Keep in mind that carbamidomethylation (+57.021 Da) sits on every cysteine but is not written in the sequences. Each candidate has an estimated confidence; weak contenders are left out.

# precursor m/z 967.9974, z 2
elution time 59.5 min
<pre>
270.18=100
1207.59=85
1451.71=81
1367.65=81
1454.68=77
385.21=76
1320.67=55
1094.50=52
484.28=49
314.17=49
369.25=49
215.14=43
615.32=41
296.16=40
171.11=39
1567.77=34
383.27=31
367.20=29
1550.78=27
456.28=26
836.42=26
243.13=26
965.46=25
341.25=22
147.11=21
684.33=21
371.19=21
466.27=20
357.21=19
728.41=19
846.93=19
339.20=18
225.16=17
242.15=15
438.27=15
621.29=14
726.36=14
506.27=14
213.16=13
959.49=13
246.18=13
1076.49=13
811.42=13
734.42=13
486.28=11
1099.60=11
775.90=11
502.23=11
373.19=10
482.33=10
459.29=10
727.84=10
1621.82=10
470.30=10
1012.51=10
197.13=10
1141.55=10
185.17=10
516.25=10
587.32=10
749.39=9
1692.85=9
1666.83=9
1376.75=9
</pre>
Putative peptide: EIAAVMIIEESKDEMVK 0.99
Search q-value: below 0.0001; Protein: Ribonuclease E (rne, A0A6L9JLK5); Position in protein: 951-967; Protein's organism: Photorhabdus laumondii; Neutral mass: 1933.980 Da
Matched peaks: [(147.11, "y1 +K"), (246.18, "y2 +V"), (506.27, "y4 +EM"), (621.29, "y5 +D"), (749.39, "y6 +K"), (836.42, "y7 +S"), (965.46, "y8 +E"), (1094.50, "y9 +E"), (1207.59, "y10 +I"), (1320.67, "y11 +I"), (1451.71, "y12 +M"), (726.36, "y12^2+"), (1550.78, "y13 +V"), (775.90, "y13^2+"), (1621.82, "y14 +A"), (811.42, "y14^2+"), (1692.85, "y15 +A"), (846.93, "y15^2+"), (243.13, "b2 +EI"), (314.17, "b3 +A"), (385.21, "b4 +A"), (484.28, "b5 +V"), (615.32, "b6 +M"), (728.41, "b7 +I"), (1076.49, "y9-H2O"), (296.16, "b3-H2O"), (367.20, "b4-H2O"), (466.27, "b5-H2O"), (215.14, "a2"), (357.21, "a4"), (456.28, "a5"), (587.32, "a6"), (242.15, "internal AAV"), (373.19, "internal AAVM")]
Probably mixed in: VAVVISPEEYDQFAQLK, charge 2, m/z 968.51; its peaks: b2 171.11, b3 270.18, b4 369.25, y4 459.29, b5 482.33, y6 734.42, y8 1012.51, y9 1141.55, y11 1367.65, y12 1454.68, y13 1567.77, y14 1666.83

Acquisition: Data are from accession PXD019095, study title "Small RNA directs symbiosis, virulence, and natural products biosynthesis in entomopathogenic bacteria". Species of origin: Photorhabdus laumondii. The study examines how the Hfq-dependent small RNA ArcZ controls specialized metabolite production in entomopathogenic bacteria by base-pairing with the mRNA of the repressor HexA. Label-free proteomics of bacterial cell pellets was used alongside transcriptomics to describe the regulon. Enzyme used for proteolysis: trypsin. Acquisition instrument: Q Exactive.